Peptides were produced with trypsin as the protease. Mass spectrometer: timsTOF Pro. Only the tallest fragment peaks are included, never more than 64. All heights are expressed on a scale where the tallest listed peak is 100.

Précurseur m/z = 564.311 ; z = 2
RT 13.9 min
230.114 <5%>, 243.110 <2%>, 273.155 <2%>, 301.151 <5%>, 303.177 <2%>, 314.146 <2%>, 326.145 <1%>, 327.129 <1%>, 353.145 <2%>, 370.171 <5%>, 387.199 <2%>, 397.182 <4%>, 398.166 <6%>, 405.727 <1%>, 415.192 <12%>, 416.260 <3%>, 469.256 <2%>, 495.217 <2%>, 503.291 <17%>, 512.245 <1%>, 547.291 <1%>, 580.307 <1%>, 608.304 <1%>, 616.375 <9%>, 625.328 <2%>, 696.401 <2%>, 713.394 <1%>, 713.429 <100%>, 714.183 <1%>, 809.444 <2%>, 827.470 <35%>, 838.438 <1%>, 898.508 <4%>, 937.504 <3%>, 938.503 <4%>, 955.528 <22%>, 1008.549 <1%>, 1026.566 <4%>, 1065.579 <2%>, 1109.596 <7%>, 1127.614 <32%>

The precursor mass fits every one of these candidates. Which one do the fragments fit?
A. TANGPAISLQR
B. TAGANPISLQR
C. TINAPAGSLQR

B, peptide TAGANPISLQR.

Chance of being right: 99%
Peak identities: 230.114 b3+ | 243.110 GAN internal | 273.155 a4+ | 301.151 b4+ | 303.177 y2+ | 314.146 AGAN internal | 387.199 a5+ | 397.182 b5-H2O+ | 398.166 b5-NH3+ | 405.727 y7-NH3++ | 415.192 b5+ | 416.260 y3+ | 495.217 b6-NH3+ | 503.291 y4+ | 512.245 b6+ | 608.304 b7-NH3+ | 616.375 y5+ | 625.328 b7+ | 696.401 y6-NH3+ | 713.429 y6+ | 827.470 y7+ | 898.508 y8+ | 938.503 y9-NH3+ | 955.528 y9+ | 1008.549 y10-H2O+ | 1026.566 y10+ | 1127.614 precursor+